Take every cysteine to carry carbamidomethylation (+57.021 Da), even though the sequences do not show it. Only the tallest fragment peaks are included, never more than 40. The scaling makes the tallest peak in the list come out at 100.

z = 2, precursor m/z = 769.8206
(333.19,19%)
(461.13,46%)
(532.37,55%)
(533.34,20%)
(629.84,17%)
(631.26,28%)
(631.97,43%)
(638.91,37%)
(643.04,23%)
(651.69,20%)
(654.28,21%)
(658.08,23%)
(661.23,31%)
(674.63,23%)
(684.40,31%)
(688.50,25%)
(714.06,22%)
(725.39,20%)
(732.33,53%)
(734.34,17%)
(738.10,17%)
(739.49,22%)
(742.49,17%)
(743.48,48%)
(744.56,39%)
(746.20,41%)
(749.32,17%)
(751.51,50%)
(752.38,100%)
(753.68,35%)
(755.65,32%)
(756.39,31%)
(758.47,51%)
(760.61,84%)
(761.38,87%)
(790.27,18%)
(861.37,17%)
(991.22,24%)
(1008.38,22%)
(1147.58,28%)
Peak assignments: y3 at 333.19, y5 at 461.13, y6 at 532.37, y6 isotope at 533.34, y13-H2O++ at 629.84, y13++ at 638.91, y7 at 661.23, y8 at 732.33, precursor-H2O++ at 760.61, b7-NH3 at 790.27, y9 at 861.37, y12 at 1147.58
Candidates, best first: {"FDEGDNEAEAGASAR": "confident"}
Mods: none; Theoretical neutral mass: 1537.6281 Da; Backbone bonds with an ion: 8 of 14; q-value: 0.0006; Protein match: La protein 1 (KP509_26G010200, A0A8T2RKL1); Species: Ceratopteris richardii; Neutral mass: 1537.627 Da; Residues the ladder does not order: F1-D2, G4-N6, G11-A12, S13-R15

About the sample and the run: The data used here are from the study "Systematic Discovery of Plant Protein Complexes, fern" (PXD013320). Sample species: Ceratopteris richardii. Recorded for this sample: run type: fraction series; material: frond extract; extract: native extract, size exclusion chromatography. Digestion of the proteins employed trypsin. MS/MS acquired on Orbitrap Fusion. MS2 resolution: low (0.5 m/z tolerance).